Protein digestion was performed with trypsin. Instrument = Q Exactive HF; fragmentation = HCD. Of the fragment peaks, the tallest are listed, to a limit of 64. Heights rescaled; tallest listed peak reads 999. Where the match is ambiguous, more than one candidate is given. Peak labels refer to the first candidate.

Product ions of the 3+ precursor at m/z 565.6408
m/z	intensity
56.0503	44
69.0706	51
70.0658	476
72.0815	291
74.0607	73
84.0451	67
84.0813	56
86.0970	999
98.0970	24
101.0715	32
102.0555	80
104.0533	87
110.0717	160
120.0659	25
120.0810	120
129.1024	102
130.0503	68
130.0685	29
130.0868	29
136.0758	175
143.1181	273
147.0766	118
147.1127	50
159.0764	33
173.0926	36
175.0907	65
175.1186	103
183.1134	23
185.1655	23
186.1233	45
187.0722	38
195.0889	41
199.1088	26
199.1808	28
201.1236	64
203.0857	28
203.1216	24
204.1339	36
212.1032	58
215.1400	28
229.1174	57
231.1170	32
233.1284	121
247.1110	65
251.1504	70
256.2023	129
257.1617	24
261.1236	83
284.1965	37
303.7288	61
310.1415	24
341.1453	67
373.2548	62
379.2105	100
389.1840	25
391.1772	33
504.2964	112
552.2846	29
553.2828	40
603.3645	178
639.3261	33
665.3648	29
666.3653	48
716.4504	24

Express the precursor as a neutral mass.
1693.901 Da [(m/z − 1.00728) × 3].

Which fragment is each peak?
y1 +R: 175.1186
y3 +VV: 373.2548
y4 +M: 504.2964
y5 +V: 603.3645
y6 +I: 716.4504
b2 +IH: 251.1504
b3 +Q: 379.2105
b5 +PY: 639.3261
y2-NH3: 257.1617
int VM-CO: 203.1216
int PN: 212.1032
int VM: 231.1170
int PY-CO: 233.1284
int PY: 261.1236
int PNE: 341.1453
int QPY: 389.1840
Imm-P: 70.0658
Imm-V: 72.0815
Imm-E-H2O: 84.0451
Imm-L/I: 86.0970
Imm-Q: 101.0715
Imm-E: 102.0555
Imm-M: 104.0533
Imm-H: 110.0717
Imm-Y: 136.0758

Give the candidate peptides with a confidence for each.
{"IHQPYPNEIVMVVR": 0.99}

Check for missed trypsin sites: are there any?
There are none.

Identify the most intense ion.
Ion Imm-L/I is the peak at m/z 86.0970: the immonium ion of leucine or isoleucine.

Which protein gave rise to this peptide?
Rqc2 homolog RqcH (rqcH, A0ABN9YR85), residues 27 to 40.